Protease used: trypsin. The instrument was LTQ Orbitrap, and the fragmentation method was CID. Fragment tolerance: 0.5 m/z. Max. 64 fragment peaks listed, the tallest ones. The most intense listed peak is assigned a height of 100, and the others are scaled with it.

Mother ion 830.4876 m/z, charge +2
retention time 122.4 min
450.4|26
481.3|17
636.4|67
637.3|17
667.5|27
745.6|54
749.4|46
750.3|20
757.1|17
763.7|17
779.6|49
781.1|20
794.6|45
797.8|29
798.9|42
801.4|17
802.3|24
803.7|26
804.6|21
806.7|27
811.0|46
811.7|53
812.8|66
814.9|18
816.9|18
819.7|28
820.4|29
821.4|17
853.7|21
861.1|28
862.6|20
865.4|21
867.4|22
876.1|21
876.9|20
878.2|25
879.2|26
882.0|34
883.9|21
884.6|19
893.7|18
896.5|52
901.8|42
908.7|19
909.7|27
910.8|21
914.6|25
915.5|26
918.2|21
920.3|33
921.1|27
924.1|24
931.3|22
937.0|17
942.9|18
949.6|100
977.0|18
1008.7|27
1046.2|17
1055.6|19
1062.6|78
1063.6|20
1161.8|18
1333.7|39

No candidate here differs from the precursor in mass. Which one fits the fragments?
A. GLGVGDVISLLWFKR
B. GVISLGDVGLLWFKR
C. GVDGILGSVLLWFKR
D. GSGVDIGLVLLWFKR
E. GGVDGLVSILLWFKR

Choice A, GLGVGDVISLLWFKR.

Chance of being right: 0.99
Annotated peaks: 636.4 (y4+); 637.3 (y4+ iso1); 667.5 (y11++); 745.6 (y13++); 749.4 (y5+); 750.3 (y5+ iso1); 862.6 (y6+); 949.6 (y7+); 1062.6 (y8+); 1063.6 (y8+ iso1); 1161.8 (y9+); 1333.7 (y11+)